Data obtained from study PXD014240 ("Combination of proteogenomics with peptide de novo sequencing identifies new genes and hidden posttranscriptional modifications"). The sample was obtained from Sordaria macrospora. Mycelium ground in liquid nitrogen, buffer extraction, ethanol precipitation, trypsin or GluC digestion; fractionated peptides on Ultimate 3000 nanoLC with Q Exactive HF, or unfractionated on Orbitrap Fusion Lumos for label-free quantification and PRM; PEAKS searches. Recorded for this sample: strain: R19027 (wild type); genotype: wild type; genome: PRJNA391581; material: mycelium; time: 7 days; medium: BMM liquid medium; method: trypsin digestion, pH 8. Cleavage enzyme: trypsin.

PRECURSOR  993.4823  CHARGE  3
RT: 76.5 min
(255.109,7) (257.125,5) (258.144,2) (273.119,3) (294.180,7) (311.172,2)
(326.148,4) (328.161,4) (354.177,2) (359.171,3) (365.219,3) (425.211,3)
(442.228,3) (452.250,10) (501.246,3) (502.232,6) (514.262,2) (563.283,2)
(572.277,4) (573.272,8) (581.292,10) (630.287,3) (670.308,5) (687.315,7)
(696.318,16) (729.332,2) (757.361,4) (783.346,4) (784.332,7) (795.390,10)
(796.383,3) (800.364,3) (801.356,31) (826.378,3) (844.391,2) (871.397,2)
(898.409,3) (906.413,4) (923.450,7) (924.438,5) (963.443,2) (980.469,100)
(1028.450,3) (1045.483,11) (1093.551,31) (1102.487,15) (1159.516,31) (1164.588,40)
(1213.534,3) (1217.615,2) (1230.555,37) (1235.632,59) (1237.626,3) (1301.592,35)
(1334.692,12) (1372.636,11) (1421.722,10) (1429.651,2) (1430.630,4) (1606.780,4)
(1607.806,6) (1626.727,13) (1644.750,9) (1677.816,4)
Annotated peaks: y2 (294.180); y3 (365.219); y4 (452.250); y5 (581.292); y6 (696.318); y7 (795.390); y8 (923.450); y9 (980.469); y10 (1093.551); y11 (1164.588); y12 (1235.632); y13 (1334.692); y14 (1421.722); b5 (502.232); b6 (573.272); b7 (630.287); b8 (687.315); b9 (801.356); b10 (898.409); b11 (1045.483); b12 (1102.487); b13 (1159.516); b14 (1230.555); b15 (1301.592); b16 (1372.636); b17 (1429.651); b19 (1644.750); y5-18 (563.283); y8-17 (906.413); y9-17 (963.443); y12-18 (1217.615); b9-18 (783.346); b9-17 (784.332); b11-17 (1028.450); b14-17 (1213.534); b19-18 (1626.727); int GQS-18 (255.109); int AGQ (257.125); int SVA (258.144); int GQS (273.119); int GGNP (326.148); int AAGQ (328.161); int NPF (359.171); int PTTAA (442.228); int PFGGAA (501.246)
Putative IDs: {"MPTTAAGGNPFGGAAAGQSVAALGQVDESAFK": 0.95, "PMTTAAGGNPFGGAAAGQSVAALGQVDESAFK": 0.05}
Calculated mass: 2977.4240 Da
Mass error: +0.4 ppm
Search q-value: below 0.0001
Source protein: DUF2433 domain-containing protein (SMACR_00681, A0A8S8ZWR2)
Protein positions: 344-375
Precursor neutral mass: 2977.425 Da
Order taken from the database: M1-A5, F31-K32